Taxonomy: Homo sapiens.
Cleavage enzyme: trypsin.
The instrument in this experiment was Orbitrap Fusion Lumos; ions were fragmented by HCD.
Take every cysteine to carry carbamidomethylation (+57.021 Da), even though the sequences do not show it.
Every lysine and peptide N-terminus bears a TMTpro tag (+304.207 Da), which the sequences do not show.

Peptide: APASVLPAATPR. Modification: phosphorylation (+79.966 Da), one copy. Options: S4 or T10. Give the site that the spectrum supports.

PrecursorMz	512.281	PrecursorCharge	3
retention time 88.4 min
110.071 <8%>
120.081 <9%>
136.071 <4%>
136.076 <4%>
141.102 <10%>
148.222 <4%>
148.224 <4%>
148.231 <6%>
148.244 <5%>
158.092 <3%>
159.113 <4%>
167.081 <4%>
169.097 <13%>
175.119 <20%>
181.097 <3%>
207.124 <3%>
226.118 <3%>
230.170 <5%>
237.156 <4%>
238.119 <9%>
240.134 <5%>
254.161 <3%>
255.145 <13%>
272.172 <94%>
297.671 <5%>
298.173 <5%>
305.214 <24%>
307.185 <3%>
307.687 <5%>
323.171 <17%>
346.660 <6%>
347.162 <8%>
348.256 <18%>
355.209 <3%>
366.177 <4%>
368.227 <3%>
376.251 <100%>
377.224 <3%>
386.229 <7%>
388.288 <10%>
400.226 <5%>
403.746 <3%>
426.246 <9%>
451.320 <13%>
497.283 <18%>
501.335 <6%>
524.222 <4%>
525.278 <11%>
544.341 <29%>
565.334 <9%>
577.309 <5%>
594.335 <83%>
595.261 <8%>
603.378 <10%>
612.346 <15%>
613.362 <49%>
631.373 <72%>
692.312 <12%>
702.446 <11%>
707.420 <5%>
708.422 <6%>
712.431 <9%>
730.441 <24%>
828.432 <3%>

b4+ at 631.373, y6+ at 692.312 and b5+ at 730.441 will fit T10 but will not fit S4. Assigned site T10: APASVLPAAT(+79.97)PR.

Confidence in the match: 0.99
Assignments:
| m/z | ion |
|---|---|
| 175.119 | y1+ |
| 272.172 | y2+ |
| 524.222 | y4+ |
| 595.261 | y5+ |
| 692.312 | y6+ |
| 346.660 | y6++ |
| 376.251 | b1+ |
| 544.341 | b3+ |
| 631.373 | b4+ |
| 730.441 | b5+ |
| 158.092 | y1-NH3+ |
| 254.161 | y2-H2O+ |
| 255.145 | y2-NH3+ |
| 355.209 | y3-H3PO4+ |
| 426.246 | y4-H3PO4+ |
| 497.283 | y5-H3PO4+ |
| 594.335 | y6-H3PO4+ |
| 297.671 | y6-H3PO4++ |
| 707.420 | y7-H3PO4+ |
| 403.746 | y8-H3PO4++ |
| 613.362 | b4-H2O+ |
| 712.431 | b5-H2O+ |
| 348.256 | a1+ |
| 603.378 | a4+ |
| 702.446 | a5+ |
| 141.102 | int PA-CO |
| 169.097 | int PA |
| 240.134 | int PAA |
| 565.334 | int PASVLP |
| 305.214 | cleaved tag |